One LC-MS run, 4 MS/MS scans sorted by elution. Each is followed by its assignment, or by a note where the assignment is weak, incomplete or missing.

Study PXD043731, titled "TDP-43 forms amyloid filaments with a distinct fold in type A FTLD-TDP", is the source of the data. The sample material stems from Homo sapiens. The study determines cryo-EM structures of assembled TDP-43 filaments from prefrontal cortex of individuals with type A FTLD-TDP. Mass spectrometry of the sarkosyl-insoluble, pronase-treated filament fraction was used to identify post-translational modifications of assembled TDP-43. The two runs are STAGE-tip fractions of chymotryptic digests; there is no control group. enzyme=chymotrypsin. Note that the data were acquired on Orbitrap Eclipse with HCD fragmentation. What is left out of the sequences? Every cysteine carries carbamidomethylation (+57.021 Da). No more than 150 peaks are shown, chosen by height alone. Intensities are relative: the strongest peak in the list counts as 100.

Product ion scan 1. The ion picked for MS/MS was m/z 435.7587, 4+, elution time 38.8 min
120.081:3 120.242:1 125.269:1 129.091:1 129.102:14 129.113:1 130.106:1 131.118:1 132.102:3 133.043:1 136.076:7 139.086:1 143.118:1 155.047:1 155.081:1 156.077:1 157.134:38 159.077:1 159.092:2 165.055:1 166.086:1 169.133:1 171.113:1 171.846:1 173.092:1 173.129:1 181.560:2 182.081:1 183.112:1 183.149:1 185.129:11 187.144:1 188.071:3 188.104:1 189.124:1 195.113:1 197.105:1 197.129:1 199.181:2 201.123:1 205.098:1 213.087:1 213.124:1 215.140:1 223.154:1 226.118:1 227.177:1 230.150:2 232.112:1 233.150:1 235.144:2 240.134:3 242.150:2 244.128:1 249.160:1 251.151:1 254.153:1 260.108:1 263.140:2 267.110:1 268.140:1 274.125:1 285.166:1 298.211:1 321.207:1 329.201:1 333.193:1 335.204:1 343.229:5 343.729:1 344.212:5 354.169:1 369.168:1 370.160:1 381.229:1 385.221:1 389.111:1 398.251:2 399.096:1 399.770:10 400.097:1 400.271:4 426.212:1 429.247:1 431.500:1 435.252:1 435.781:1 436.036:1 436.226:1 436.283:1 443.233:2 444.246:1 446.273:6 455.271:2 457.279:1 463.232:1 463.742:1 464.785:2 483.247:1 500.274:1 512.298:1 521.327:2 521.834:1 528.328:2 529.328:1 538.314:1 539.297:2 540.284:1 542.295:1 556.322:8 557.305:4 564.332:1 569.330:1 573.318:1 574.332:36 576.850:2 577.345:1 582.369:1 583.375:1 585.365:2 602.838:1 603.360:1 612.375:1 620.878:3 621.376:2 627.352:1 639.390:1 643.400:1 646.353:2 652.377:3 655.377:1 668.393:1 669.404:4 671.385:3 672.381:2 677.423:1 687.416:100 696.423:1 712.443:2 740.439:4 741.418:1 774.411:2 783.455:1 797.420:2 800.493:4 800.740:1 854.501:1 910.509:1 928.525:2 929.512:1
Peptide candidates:
* KEELAQKDIRIRQL (90%)
Mods: none | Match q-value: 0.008
Assignments:
129.113	immonium R
132.102	y1
230.150	a2
240.134	b2-H2O
242.150	y2-H2O
343.229	y5^2
343.729	y5^2 13C
370.160	b3-NH3
398.251	y3-H2O
399.770	y6^2
400.271	y6^2 13C
431.500	precursor-NH3^4
457.279	y7^2
463.232	b8-NH3^2
483.247	b4-NH3
500.274	b4
521.327	y8^2
576.850	y9-NH3^2
585.365	y9^2
612.375	y10-NH3^2
620.878	y10^2
621.376	y10^2 13C
677.423	y11^2

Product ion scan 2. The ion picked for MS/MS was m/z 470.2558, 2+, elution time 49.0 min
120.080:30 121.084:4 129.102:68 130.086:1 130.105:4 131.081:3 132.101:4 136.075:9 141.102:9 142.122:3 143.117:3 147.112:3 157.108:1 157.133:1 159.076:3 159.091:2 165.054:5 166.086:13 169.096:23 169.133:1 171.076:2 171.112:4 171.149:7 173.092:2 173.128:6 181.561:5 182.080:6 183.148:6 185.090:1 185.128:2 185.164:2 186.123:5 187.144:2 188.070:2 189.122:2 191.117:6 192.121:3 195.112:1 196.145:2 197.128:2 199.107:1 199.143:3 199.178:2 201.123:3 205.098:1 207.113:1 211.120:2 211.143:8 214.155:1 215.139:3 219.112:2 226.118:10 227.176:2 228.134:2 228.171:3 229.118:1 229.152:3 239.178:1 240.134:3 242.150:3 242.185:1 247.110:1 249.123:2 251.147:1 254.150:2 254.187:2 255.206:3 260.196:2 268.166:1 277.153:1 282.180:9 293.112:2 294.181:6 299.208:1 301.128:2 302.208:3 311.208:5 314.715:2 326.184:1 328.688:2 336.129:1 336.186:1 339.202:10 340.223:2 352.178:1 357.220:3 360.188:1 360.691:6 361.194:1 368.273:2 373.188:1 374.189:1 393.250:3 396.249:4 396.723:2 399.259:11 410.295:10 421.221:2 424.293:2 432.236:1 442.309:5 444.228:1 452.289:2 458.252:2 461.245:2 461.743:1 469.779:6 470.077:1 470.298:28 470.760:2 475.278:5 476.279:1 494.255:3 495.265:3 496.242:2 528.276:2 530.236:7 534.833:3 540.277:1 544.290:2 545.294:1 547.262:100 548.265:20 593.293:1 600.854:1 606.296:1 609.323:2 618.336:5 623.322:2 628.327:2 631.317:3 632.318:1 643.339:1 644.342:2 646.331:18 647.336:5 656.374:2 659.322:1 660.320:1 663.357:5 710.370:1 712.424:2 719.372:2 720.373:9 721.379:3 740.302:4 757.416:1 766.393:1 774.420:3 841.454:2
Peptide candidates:
* RAFGDVKF (80%)
Assignments:
120.080	immonium F
121.084	immonium F 13C
166.086	y1
211.120	b2-NH3
277.153	y2-NH3
294.181	y2
393.250	y3
432.236	b4
461.245	precursor-H2O^2
461.743	precursor-H2O^2 13C
530.236	b5-NH3
547.262	b5
548.265	b5 13C
618.336	a6
646.331	b6
647.336	b6 13C
774.420	b7

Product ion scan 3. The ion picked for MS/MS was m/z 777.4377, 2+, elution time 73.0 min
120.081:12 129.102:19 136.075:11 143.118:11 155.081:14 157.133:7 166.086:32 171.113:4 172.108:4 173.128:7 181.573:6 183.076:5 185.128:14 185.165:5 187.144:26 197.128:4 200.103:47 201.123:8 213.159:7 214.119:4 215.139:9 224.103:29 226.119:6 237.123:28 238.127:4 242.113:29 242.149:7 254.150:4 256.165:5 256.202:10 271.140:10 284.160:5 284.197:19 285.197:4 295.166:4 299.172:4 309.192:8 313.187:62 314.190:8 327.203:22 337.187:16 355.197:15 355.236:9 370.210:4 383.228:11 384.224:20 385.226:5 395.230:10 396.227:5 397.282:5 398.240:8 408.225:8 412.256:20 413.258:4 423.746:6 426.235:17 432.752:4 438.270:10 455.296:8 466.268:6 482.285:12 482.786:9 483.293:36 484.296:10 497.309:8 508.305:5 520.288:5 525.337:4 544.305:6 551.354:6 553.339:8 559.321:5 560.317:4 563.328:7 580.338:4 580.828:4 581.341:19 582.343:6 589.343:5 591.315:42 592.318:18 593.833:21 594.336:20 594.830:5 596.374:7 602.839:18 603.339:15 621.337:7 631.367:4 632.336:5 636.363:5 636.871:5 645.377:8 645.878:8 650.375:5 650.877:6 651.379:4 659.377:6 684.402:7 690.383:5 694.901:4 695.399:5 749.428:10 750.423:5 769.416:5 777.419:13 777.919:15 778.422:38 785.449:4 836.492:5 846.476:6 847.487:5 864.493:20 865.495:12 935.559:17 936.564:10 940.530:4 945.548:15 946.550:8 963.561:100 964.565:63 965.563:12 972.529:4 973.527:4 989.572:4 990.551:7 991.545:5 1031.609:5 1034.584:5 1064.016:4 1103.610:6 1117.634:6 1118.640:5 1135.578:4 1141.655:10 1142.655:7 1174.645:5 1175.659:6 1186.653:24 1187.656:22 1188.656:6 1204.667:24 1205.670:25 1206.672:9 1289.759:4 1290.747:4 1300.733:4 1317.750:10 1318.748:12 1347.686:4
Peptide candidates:
* TLKTHPSVVPGSIAF (99%)
Mods: none | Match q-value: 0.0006
Assignments:
120.081	immonium F
166.086	y1
187.144	a2
197.128	b2-H2O
215.139	b2
224.103	int PGS-H2O
237.123	y2
238.127	y2 13C
242.113	int PGS
254.150	int VPG
284.160	int PSV
355.197	int PGSI
383.228	int PSVV
423.746	b8-H2O^2
426.235	int PGSIA
432.752	b8^2
482.285	b9^2
482.786	b9^2 13C
559.321	b11^2
563.328	b5-H2O
581.341	b5
582.343	b5 13C
591.315	y6
592.318	y6 13C
593.833	b12-H2O^2
594.336	b12-H2O^2 13C
602.839	b12^2
603.339	b12^2 13C
650.375	b13-H2O^2
650.877	b13-H2O^2 13C
651.379	b13-H2O^2 13C2
659.377	b13^2
690.383	y7
694.901	b14^2
695.399	b14^2 13C
836.492	a8
846.476	b8-H2O
847.487	b8-H2O 13C
864.493	b8
865.495	b8 13C
945.548	b9-H2O
946.550	b9-H2O 13C
963.561	b9
964.565	b9 13C
965.563	b9 13C2
973.527	y10
1117.634	b11
1118.640	b11 13C
1186.653	b12-H2O
1187.656	b12-H2O 13C
1188.656	b12-H2O 13C2
1204.667	b12
1205.670	b12 13C
1206.672	b12 13C2
1289.759	a13
1300.733	b13-NH3
1317.750	b13
1318.748	b13 13C

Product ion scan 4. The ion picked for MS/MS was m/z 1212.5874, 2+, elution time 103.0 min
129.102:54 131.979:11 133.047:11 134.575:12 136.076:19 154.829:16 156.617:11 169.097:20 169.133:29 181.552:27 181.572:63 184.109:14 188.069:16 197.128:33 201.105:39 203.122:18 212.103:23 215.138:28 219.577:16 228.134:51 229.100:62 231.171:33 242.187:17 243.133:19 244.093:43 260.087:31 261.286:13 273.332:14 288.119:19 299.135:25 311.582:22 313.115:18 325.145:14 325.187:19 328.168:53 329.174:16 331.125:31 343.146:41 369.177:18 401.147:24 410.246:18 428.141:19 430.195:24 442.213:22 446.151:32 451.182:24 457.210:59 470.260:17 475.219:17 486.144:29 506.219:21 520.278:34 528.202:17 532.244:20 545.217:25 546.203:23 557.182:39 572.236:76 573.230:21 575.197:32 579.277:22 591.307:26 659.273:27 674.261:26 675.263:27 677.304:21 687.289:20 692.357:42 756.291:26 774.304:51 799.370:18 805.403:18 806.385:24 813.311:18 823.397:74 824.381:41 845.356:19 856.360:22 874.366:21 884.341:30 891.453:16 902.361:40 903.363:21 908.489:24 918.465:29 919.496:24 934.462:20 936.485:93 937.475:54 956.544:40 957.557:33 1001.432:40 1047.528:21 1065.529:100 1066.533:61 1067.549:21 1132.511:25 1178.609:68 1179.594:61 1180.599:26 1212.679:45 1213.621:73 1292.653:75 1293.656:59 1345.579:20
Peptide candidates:
* LKYDATMIEINPMVEDSDGAVL (90%)
Mods: none | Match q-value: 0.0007
Assignments:
136.076	immonium Y
228.134	int GAV
231.171	y2
242.187	b2
244.093	int DGA
260.087	int SDG
288.119	int DAT
325.187	int INP
328.168	int PMV
329.174	int PMV 13C
331.125	int SDGA
442.213	int NPMV
451.182	int YDAT
457.210	int PMVE
470.260	int IEIN
475.219	int TMIE
520.278	b4
572.236	int PMVED
591.307	b5
659.273	int PMVEDS
692.357	b6
805.403	b7-H2O
806.385	b7-NH3
823.397	b7
908.489	a8
918.465	b8-H2O
936.485	b8
1047.528	b9-H2O
1065.529	b9
1066.533	b9 13C
1132.511	y11
1178.609	b10
1292.653	b11
1293.656	b11 13C